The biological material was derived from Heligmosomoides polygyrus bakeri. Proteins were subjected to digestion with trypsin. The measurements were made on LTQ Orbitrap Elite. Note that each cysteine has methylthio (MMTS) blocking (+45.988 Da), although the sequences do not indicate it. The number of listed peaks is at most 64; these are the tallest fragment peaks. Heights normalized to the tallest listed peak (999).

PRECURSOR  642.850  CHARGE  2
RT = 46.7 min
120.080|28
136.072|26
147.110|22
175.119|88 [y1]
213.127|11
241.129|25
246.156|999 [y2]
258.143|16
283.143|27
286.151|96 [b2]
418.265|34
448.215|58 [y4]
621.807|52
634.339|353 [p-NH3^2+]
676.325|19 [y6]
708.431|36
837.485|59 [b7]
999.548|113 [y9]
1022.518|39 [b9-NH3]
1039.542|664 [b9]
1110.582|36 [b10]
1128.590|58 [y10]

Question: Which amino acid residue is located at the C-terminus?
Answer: R, arginine.

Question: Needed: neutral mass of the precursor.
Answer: Take the m/z, subtract 1.00728, multiply what remains by 2, and you get 1283.685 Da.

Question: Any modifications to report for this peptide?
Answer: The answer is no.

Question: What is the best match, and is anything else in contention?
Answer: REPLIVESDAR, probability 99%

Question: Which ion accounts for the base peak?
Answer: The peak at m/z 246.156 is the ion y2, which here means the last 2 residues (AR), charge 1+.

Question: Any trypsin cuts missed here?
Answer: 1 left uncut: after R1.

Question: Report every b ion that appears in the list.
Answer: b2, b7, b9 and b10.